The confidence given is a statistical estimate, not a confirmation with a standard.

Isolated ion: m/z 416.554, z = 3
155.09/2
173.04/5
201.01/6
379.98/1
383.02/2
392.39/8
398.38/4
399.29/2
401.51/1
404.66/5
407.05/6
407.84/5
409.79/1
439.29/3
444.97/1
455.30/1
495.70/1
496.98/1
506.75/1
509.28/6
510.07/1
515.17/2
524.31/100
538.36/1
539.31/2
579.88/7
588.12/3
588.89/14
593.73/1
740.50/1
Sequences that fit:
1. AEGLHGDITQAK(+8) 99%
Elemental formula: C46[13C]6H86N14[15N]2O19; Theoretical neutral mass: 1246.6397 Da; Share of listed intensity explained: 69%; Residues the ladder does not order: G3-A11
Fragment annotation: y1 155.09; a2 173.04; b2 201.01; y10(2+) 524.31; y11-18(2+) 579.88; y11(2+) 588.89

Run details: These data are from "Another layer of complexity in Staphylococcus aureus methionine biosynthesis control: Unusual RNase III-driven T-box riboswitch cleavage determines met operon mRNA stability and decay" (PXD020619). Sample: Staphylococcus aureus subsp. aureus str. Newman. Proteolytic enzyme: trypsin. Peptides were fragmented with CID. Low-resolution MS/MS; allow 0.5 m/z on fragment masses.